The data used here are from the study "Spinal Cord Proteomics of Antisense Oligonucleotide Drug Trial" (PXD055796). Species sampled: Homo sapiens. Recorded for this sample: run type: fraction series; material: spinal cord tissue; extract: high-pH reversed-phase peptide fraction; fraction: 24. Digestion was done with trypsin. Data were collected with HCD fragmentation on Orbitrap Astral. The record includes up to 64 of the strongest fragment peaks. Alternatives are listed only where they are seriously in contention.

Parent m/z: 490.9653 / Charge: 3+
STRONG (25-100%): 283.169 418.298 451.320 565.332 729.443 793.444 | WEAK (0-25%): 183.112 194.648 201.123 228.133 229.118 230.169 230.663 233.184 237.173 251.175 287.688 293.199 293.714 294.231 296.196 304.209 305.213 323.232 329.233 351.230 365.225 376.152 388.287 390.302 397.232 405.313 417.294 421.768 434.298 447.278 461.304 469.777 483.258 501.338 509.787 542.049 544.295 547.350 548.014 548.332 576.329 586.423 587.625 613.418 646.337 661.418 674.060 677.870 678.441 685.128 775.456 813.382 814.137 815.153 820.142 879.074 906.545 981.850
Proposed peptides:
- (+304.21)-LM(+15.99)LDLNK(+304.21), 0.98
Mass error: -2.2 ppm
Matched intensity: 66%
Bonds covered: 4 of 6
Source protein: Trifunctional enzyme subunit beta, mitochondrial (HADHB, P55084)
Residues: 182-188
Protein's organism: Homo sapiens
Measured neutral mass: 1469.874 Da
Residues the ladder does not order: L3-D4, L5-N6
Peak labels:
565.332	b2
418.298	b1
451.320	y1
793.444	b4
729.443	b4-CH4SO
678.441	y3
229.118	internal LD
305.213	cleaved tag
501.338	b2-CH4SO
201.123	internal LD-CO
548.332	y2-NH3
390.302	a1
228.133	internal LN
661.418	y3-NH3
376.152	internal M(+15.99)LD
547.350	y2-H2O
775.456	y4-H2O